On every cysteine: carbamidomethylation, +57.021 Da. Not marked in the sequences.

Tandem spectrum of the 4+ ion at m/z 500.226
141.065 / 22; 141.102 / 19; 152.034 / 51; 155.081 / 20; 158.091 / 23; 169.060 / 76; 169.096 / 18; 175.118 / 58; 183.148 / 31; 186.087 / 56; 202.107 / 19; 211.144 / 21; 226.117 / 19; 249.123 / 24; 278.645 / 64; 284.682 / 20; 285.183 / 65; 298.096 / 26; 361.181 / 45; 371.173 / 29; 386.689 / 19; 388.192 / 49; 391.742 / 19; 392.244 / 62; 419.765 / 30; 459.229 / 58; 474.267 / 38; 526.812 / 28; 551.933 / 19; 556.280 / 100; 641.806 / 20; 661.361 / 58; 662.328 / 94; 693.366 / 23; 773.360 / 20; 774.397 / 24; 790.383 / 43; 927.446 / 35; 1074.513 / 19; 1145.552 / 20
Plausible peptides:
- GQCPLCHAFHQGMLGER (0.99)
Mods: only the fixed ones; Elemental formula: C83H128N28O24S3; Calculated mass: 1996.8818 Da; Bond coverage: 10 of 16; Neutral mass: 1996.875 Da; Order not shown by the fragments: G1-Q2, C3-C6, G12-M13, G15-E16
Ion assignments: 158.09 is a2 | 169.06 is b2-17 | 175.12 is y1 | 186.09 is b2 | 361.18 is y3 | 371.17 is internal CPL | 386.69 is y7-18^2 | 474.27 is y4 | 641.81 is y11^2 | 662.33 is y6 | 773.36 is y7-17 | 790.38 is y7 | 927.45 is y8 | 1074.51 is y9 | 1145.55 is y10

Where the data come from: Sample from Nitrospira moscoviensis. Sample details: run type: fraction series; strain: M-1; genome: NZ_CP011801.1; material: cells; medium: NOB mineral salts medium with nitrite; setting: membrane bioreactor, steady state; extract: soluble protein fraction, high pH reversed-phase fractionated; fraction: high pH fraction 6. Digestion enzyme: trypsin. The spectra were recorded on Q Exactive.